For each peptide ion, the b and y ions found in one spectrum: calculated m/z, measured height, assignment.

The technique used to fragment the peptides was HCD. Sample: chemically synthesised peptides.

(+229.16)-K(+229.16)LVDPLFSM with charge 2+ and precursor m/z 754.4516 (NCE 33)
- mass_to_charge = 150.0583, y = 200, assignment = y1
- mass_to_charge = 237.0903, y = 500, assignment = y2
- mass_to_charge = 384.1588, y = 200, assignment = y3
- mass_to_charge = 457.8074, y = 10000, assignment = b4 2+
- mass_to_charge = 506.3338, y = 1200, assignment = b5 2+
- mass_to_charge = 562.8758, y = 4199, assignment = b6 2+
- mass_to_charge = 587.4281, y = 200, assignment = b1
- mass_to_charge = 594.2956, y = 500, assignment = y5
- mass_to_charge = 636.4100, y = 2300, assignment = b7 2+
- mass_to_charge = 679.9260, y = 900, assignment = b8 2+
- mass_to_charge = 700.5121, y = 200, assignment = b2
- mass_to_charge = 799.5806, y = 300, assignment = b3
- mass_to_charge = 914.6075, y = 1200, assignment = b4
- mass_to_charge = 1124.7444, y = 400, assignment = b6

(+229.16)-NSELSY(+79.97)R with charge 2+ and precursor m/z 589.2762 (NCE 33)
- mass_to_charge = 175.1190, y = 10000, assignment = y1
- mass_to_charge = 344.2131, y = 3899, assignment = b1
- mass_to_charge = 431.2452, y = 2100, assignment = b2
- mass_to_charge = 505.1806, y = 1300, assignment = y3
- mass_to_charge = 560.2878, y = 7300, assignment = b3
- mass_to_charge = 618.2647, y = 5498, assignment = y4
- mass_to_charge = 673.3718, y = 6499, assignment = b4
- mass_to_charge = 747.3073, y = 1500, assignment = y5
- mass_to_charge = 760.4039, y = 4500, assignment = b5
- mass_to_charge = 834.3394, y = 3201, assignment = y6
- mass_to_charge = 1003.4335, y = 3899, assignment = b6

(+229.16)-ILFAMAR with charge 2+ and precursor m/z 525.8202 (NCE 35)
- mass_to_charge = 175.1190, y = 10000, assignment = y1
- mass_to_charge = 246.1561, y = 900, assignment = y2
- mass_to_charge = 343.2543, y = 4700, assignment = b1
- mass_to_charge = 377.1966, y = 500, assignment = y3
- mass_to_charge = 448.2337, y = 1100, assignment = y4
- mass_to_charge = 456.3383, y = 4600, assignment = b2

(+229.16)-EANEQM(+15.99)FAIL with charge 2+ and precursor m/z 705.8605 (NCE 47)
- mass_to_charge = 132.1019, y = 600, assignment = y1
- mass_to_charge = 245.1860, y = 400, assignment = y2
- mass_to_charge = 359.2128, y = 3501, assignment = b1
- mass_to_charge = 430.2499, y = 4600, assignment = b2
- mass_to_charge = 544.2928, y = 10000, assignment = b3
- mass_to_charge = 673.3354, y = 7300, assignment = b4
- mass_to_charge = 801.3940, y = 8799, assignment = b5
- mass_to_charge = 948.4294, y = 800, assignment = b6

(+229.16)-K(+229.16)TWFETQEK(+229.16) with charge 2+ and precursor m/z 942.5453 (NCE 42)
- mass_to_charge = 376.2757, y = 8198, assignment = y1
- mass_to_charge = 505.3183, y = 3000, assignment = y2
- mass_to_charge = 511.3154, y = 500, assignment = b4 2+
- mass_to_charge = 575.8367, y = 800, assignment = b5 2+
- mass_to_charge = 587.4281, y = 10000, assignment = b1
- mass_to_charge = 633.3769, y = 2300, assignment = y3
- mass_to_charge = 688.4758, y = 3799, assignment = b2
- mass_to_charge = 734.4246, y = 3401, assignment = y4
- mass_to_charge = 863.4672, y = 1899, assignment = y5
- mass_to_charge = 874.5551, y = 2500, assignment = b3
- mass_to_charge = 1010.5356, y = 1700, assignment = y6
- mass_to_charge = 1021.6235, y = 2100, assignment = b4
- mass_to_charge = 1150.6661, y = 3201, assignment = b5
- mass_to_charge = 1196.6149, y = 900, assignment = y7
- mass_to_charge = 1251.7137, y = 900, assignment = b6
- mass_to_charge = 1297.6626, y = 900, assignment = y8
- mass_to_charge = 1379.7723, y = 700, assignment = b7
- mass_to_charge = 1508.8149, y = 500, assignment = b8

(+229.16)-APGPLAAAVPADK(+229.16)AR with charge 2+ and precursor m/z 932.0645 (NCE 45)
- mass_to_charge = 175.1190, y = 4099, assignment = y1
- mass_to_charge = 246.1561, y = 600, assignment = y2
- mass_to_charge = 301.2073, y = 8999, assignment = b1
- mass_to_charge = 398.2601, y = 800, assignment = b2
- mass_to_charge = 455.2816, y = 2000, assignment = b3
- mass_to_charge = 552.3343, y = 300, assignment = b4
- mass_to_charge = 603.4139, y = 10000, assignment = y3
- mass_to_charge = 665.4184, y = 1100, assignment = b5
- mass_to_charge = 718.4409, y = 700, assignment = y4
- mass_to_charge = 736.4555, y = 900, assignment = b6
- mass_to_charge = 789.4780, y = 600, assignment = y5
- mass_to_charge = 807.4926, y = 1200, assignment = b7
- mass_to_charge = 878.5297, y = 900, assignment = b8
- mass_to_charge = 886.5308, y = 4900, assignment = y6
- mass_to_charge = 977.5981, y = 400, assignment = b9
- mass_to_charge = 985.5992, y = 1400, assignment = y7
- mass_to_charge = 1056.6364, y = 1899, assignment = y8
- mass_to_charge = 1127.6735, y = 2400, assignment = y9
- mass_to_charge = 1198.7106, y = 1600, assignment = y10
- mass_to_charge = 1311.7946, y = 700, assignment = y11
- mass_to_charge = 1465.8688, y = 600, assignment = y13
- mass_to_charge = 1562.9216, y = 1200, assignment = y14

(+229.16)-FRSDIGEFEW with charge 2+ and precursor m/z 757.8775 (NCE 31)
- mass_to_charge = 205.0972, y = 2200, assignment = y1
- mass_to_charge = 334.1397, y = 500, assignment = y2
- mass_to_charge = 424.7450, y = 400, assignment = b5 2+
- mass_to_charge = 453.2558, y = 600, assignment = b6 2+
- mass_to_charge = 481.2082, y = 400, assignment = y3
- mass_to_charge = 517.7770, y = 4500, assignment = b7 2+
- mass_to_charge = 591.3113, y = 2700, assignment = b8 2+
- mass_to_charge = 655.8326, y = 10000, assignment = b9 2+
- mass_to_charge = 735.3987, y = 3000, assignment = b4
- mass_to_charge = 780.3563, y = 400, assignment = y6
- mass_to_charge = 848.4828, y = 400, assignment = b5
- mass_to_charge = 905.5042, y = 500, assignment = b6
- mass_to_charge = 1034.5469, y = 3401, assignment = b7
- mass_to_charge = 1181.6152, y = 1700, assignment = b8
- mass_to_charge = 1310.6578, y = 2900, assignment = b9

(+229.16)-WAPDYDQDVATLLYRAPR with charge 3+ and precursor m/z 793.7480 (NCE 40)
- mass_to_charge = 175.1190, y = 3201, assignment = y1
- mass_to_charge = 250.1586, y = 200, assignment = y4 2+
- mass_to_charge = 272.1717, y = 2300, assignment = y2
- mass_to_charge = 331.6903, y = 300, assignment = y5 2+
- mass_to_charge = 343.2088, y = 2400, assignment = y3
- mass_to_charge = 416.2495, y = 7700, assignment = b1
- mass_to_charge = 444.7743, y = 400, assignment = y7 2+
- mass_to_charge = 487.2866, y = 10000, assignment = b2
- mass_to_charge = 495.2982, y = 600, assignment = y8 2+
- mass_to_charge = 499.3099, y = 500, assignment = y4
- mass_to_charge = 530.8167, y = 700, assignment = y9 2+
- mass_to_charge = 580.3510, y = 5298, assignment = y10 2+
- mass_to_charge = 584.3394, y = 200, assignment = b3
- mass_to_charge = 637.8644, y = 400, assignment = y11 2+
- mass_to_charge = 662.3733, y = 600, assignment = y5
- mass_to_charge = 699.3663, y = 8599, assignment = b4
- mass_to_charge = 701.8937, y = 3201, assignment = y12 2+
- mass_to_charge = 775.4573, y = 800, assignment = y6
- mass_to_charge = 840.9388, y = 2100, assignment = y14 2+
- mass_to_charge = 862.4297, y = 2100, assignment = b5
- mass_to_charge = 888.5414, y = 700, assignment = y7
- mass_to_charge = 898.4523, y = 300, assignment = y15 2+
- mass_to_charge = 946.9787, y = 1200, assignment = y16 2+
- mass_to_charge = 977.4566, y = 3000, assignment = b6
- mass_to_charge = 982.4973, y = 600, assignment = y17 2+
- mass_to_charge = 989.5891, y = 700, assignment = y8
- mass_to_charge = 1060.6262, y = 1100, assignment = y9
- mass_to_charge = 1103.0625, y = 200, assignment = b17 2+
- mass_to_charge = 1105.5151, y = 300, assignment = b7
- mass_to_charge = 1159.6946, y = 700, assignment = y10
- mass_to_charge = 1220.5421, y = 2100, assignment = b8
- mass_to_charge = 1274.7216, y = 200, assignment = y11
- mass_to_charge = 1319.6106, y = 100, assignment = b9
- mass_to_charge = 1402.7802, y = 200, assignment = y12
- mass_to_charge = 1517.8070, y = 100, assignment = y13

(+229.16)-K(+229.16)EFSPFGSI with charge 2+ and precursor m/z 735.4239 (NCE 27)
- mass_to_charge = 132.1019, y = 200, assignment = y1
- mass_to_charge = 219.1339, y = 500, assignment = y2
- mass_to_charge = 276.1554, y = 200, assignment = y3
- mass_to_charge = 423.2238, y = 100, assignment = y4
- mass_to_charge = 475.7892, y = 3000, assignment = b4 2+
- mass_to_charge = 520.2766, y = 3401, assignment = y5
- mass_to_charge = 524.3156, y = 400, assignment = b5 2+
- mass_to_charge = 587.4281, y = 500, assignment = b1
- mass_to_charge = 597.8498, y = 7500, assignment = b6 2+
- mass_to_charge = 607.3086, y = 800, assignment = y6
- mass_to_charge = 626.3605, y = 6299, assignment = b7 2+
- mass_to_charge = 669.8765, y = 10000, assignment = b8 2+
- mass_to_charge = 716.4707, y = 600, assignment = b2
- mass_to_charge = 754.3770, y = 200, assignment = y7
- mass_to_charge = 863.5391, y = 600, assignment = b3
- mass_to_charge = 950.5712, y = 1801, assignment = b4
- mass_to_charge = 1194.6923, y = 100, assignment = b6
- mass_to_charge = 1251.7137, y = 200, assignment = b7

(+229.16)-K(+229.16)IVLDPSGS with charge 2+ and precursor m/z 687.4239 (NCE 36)
- mass_to_charge = 250.1034, y = 100, assignment = y3
- mass_to_charge = 347.1561, y = 1000, assignment = y4
- mass_to_charge = 456.8360, y = 700, assignment = b4 2+
- mass_to_charge = 462.1831, y = 200, assignment = y5
- mass_to_charge = 514.3494, y = 10000, assignment = b5 2+
- mass_to_charge = 562.8758, y = 300, assignment = b6 2+
- mass_to_charge = 587.4281, y = 300, assignment = b1
- mass_to_charge = 606.3918, y = 600, assignment = b7 2+
- mass_to_charge = 634.9026, y = 300, assignment = b8 2+
- mass_to_charge = 700.5121, y = 200, assignment = b2
- mass_to_charge = 799.5806, y = 400, assignment = b3
- mass_to_charge = 912.6647, y = 300, assignment = b4
- mass_to_charge = 1027.6915, y = 900, assignment = b5

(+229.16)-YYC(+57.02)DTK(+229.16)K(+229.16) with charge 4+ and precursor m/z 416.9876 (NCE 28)
- mass_to_charge = 367.2704, y = 1400, assignment = y2 2+
- mass_to_charge = 370.5511, y = 300, assignment = y5 3+
- mass_to_charge = 376.2757, y = 2800, assignment = y1
- mass_to_charge = 417.7943, y = 5200, assignment = y3 2+
- mass_to_charge = 475.3078, y = 6299, assignment = y4 2+
- mass_to_charge = 555.3231, y = 10000, assignment = y5 2+
- mass_to_charge = 556.2969, y = 5098, assignment = b2

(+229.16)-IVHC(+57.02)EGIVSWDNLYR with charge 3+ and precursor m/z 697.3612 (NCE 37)
- mass_to_charge = 175.1190, y = 1000, assignment = y1
- mass_to_charge = 290.1944, y = 1300, assignment = b3 2+
- mass_to_charge = 338.1823, y = 200, assignment = y2
- mass_to_charge = 343.2543, y = 1600, assignment = b1
- mass_to_charge = 370.2097, y = 2000, assignment = b4 2+
- mass_to_charge = 434.7310, y = 2700, assignment = b5 2+
- mass_to_charge = 442.3227, y = 4800, assignment = b2
- mass_to_charge = 451.2664, y = 300, assignment = y3
- mass_to_charge = 463.2418, y = 10000, assignment = b6 2+
- mass_to_charge = 519.7838, y = 900, assignment = b7 2+
- mass_to_charge = 565.3093, y = 3301, assignment = y4
- mass_to_charge = 579.3816, y = 5000, assignment = b3
- mass_to_charge = 612.8340, y = 100, assignment = b9 2+
- mass_to_charge = 680.3362, y = 1500, assignment = y5
- mass_to_charge = 739.4122, y = 400, assignment = b4
- mass_to_charge = 866.4155, y = 1899, assignment = y6
- mass_to_charge = 868.4548, y = 400, assignment = b5
- mass_to_charge = 925.4763, y = 1300, assignment = b6
- mass_to_charge = 953.4476, y = 7002, assignment = y7
- mass_to_charge = 1038.5604, y = 500, assignment = b7
- mass_to_charge = 1052.5160, y = 5298, assignment = y8
- mass_to_charge = 1137.6288, y = 100, assignment = b8
- mass_to_charge = 1165.6000, y = 700, assignment = y9
- mass_to_charge = 1222.6215, y = 2200, assignment = y10
- mass_to_charge = 1351.6641, y = 800, assignment = y11
- mass_to_charge = 1511.6947, y = 200, assignment = y12